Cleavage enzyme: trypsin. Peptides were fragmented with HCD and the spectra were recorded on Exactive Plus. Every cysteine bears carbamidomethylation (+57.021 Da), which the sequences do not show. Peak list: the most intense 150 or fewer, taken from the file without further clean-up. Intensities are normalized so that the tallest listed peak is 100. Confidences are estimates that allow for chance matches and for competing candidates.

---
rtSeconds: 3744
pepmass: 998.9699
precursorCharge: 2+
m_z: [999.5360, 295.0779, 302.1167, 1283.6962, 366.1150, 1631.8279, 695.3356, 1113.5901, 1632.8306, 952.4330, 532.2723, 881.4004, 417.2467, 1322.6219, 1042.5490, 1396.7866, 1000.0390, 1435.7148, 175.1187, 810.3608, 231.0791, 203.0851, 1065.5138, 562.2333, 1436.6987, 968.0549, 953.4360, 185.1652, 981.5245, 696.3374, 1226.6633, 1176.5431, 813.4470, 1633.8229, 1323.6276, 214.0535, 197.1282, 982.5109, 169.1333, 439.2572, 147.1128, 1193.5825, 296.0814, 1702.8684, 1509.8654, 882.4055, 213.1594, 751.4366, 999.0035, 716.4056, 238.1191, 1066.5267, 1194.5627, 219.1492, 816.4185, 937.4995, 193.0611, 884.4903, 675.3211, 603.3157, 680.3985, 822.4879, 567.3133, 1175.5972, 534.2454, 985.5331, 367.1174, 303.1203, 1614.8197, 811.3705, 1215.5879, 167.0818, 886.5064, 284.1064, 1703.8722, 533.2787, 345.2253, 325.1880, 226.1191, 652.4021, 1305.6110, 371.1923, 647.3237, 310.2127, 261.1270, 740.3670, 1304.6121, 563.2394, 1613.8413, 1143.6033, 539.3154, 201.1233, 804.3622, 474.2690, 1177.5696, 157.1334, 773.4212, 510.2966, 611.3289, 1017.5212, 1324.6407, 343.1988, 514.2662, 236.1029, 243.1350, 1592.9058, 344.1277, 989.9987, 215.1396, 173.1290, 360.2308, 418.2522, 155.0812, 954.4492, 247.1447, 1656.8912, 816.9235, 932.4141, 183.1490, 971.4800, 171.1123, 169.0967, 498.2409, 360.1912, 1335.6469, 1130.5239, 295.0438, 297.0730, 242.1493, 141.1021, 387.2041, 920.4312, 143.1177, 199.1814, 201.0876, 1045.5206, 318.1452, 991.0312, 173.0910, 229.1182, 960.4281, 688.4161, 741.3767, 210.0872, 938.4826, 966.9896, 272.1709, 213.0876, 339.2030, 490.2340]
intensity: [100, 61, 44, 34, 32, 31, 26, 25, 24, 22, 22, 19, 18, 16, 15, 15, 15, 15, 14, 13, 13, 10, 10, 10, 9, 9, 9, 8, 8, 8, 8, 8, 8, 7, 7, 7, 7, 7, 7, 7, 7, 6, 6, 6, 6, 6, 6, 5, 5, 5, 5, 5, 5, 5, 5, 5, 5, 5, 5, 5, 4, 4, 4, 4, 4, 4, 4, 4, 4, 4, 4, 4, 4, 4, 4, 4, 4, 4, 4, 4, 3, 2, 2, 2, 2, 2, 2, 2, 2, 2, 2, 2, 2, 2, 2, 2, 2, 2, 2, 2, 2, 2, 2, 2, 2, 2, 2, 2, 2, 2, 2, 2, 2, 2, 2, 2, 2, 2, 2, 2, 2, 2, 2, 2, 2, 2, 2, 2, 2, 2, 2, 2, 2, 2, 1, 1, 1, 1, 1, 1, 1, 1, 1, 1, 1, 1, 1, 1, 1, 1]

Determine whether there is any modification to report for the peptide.
Reportable modification: yes; oxidation on M1 and oxidation on M2.

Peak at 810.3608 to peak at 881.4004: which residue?
Between the peaks lies a gap of 71.0396, matching alanine (A), for which the residue mass is 71.0371.

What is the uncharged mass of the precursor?
1995.925 Da; that is (m/z − 1.00728) times 2.

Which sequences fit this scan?
M(+15.99)M(+15.99)APVLEQLAADYDGNVK
Assignment confidence: 99%

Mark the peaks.
295.08 (b2), 302.12 (b3-CH4SO), 366.12 (b3), 1631.83 (y15), 695.34 (y6), 1632.83 (y15 13C), 952.43 (y9), 532.27 (y5), 881.40 (y8), 417.25 (y4), 1322.62 (y12), 1435.71 (y13), 810.36 (y7), 231.08 (b2-CH4SO), 1065.51 (y10), 562.23 (b5), 953.44 (y9 13C), 185.17 (int. VL-CO), 696.34 (y6 13C), 1176.54 (y11-NH3), 1633.82 (y15 13C2), 1323.63 (y12 13C), 197.13 (int. PV), 169.13 (int. PV-CO), 439.26 (int. PVLE), 147.11 (y1), 1193.58 (y11), 296.08 (b2 13C), 1702.87 (y16), 882.41 (y8 13C), 213.16 (int. VL), 816.42 (y15++), 675.32 (b6), 680.40 (int. PVLEQL), 567.31 (int. PVLEQ), 534.25 (a5), 367.12 (b3 13C), 303.12 (b3-CH4SO 13C), 811.37 (y7 13C), 1703.87 (y16 13C), 533.28 (y5 13C), 1305.61 (y12-H2O 13C), 371.19 (int. LEQ), 647.32 (a6), 310.21 (int. PVL), 740.37 (b7-CH4SO), 1304.61 (y12-H2O), 563.24 (b5 13C), 804.36 (b7), 1324.64 (y12 13C2), 343.20 (y3-NH3), 514.27 (y5-H2O), 243.14 (int. LE), 215.14 (int. LE-CO), 418.25 (y4 13C), 816.92 (y15++ 13C), 932.41 (b8), 169.10 (int. AP), 498.24 (b5-CH4SO), 242.15 (int. QL), 141.10 (int. AP-CO), 741.38 (b7-CH4SO 13C)

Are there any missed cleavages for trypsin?
Zero missed sites.